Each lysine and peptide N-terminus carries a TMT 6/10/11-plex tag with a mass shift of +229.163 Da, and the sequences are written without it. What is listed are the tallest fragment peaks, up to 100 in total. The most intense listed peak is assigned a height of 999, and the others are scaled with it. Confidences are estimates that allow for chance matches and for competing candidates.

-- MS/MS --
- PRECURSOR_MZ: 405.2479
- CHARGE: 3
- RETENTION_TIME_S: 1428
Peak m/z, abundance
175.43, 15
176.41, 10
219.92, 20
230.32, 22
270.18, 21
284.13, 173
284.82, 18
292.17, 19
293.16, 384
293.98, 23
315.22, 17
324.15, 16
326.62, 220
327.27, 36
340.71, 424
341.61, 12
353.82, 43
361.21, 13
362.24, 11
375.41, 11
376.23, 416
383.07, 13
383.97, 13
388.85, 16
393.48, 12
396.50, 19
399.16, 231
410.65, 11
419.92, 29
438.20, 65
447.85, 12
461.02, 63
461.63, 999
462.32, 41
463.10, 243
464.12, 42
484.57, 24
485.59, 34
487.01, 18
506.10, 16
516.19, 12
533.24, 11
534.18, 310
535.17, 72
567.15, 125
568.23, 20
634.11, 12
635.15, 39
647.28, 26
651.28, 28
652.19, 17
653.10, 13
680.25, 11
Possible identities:
1. AHEIASK (99%)
Elemental formula: C48[13C]8H94N12[15N]2O15; Backbone bonds with an ion: 4 of 6; From protein: Dedicator of cytokinesis protein 1 (DOCK1, Q14185); Location: 187-193; Protein's organism: Homo sapiens; Observed mass: 1212.722 Da
Peak identities:
- b(3)++, 284.13
- b(4)++, 340.71
- y(1)+ or b(5)++, 376.23
- precursor-H2O+++, 399.16
- b(2)+, 438.20
- y(2)+, 463.10
- y(2)+ isotope, 464.12
- y(3)+, 534.18
- y(3)+ isotope, 535.17
- b(3)+, 567.15
- b(3)+ isotope, 568.23
- y(4)+, 647.28

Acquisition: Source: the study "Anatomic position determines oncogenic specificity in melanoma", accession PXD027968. Sample organism: Homo sapiens. The study asks why CRKL amplification drives acral melanoma and identifies CRKL interaction partners by immunoprecipitation mass spectrometry. A melanoma cell line overexpressing V5-tagged CRKL was compared with one overexpressing untagged CRKL, with anti-V5 pull-downs in replicates combined into one TMT11-plex set. Recorded for this sample: strain: WM3918; material: melanoma cells; genotype: CRKL overexpression; extract: anti-V5 immunoprecipitation; multiplexed groups: V5-tagged CRKL bait (6 replicates) and untagged CRKL control (5 replicates). Peptides were produced with trypsin as the protease. Instrument: Orbitrap Fusion Lumos, CID. Fragment m/z values are accurate only to about 0.5.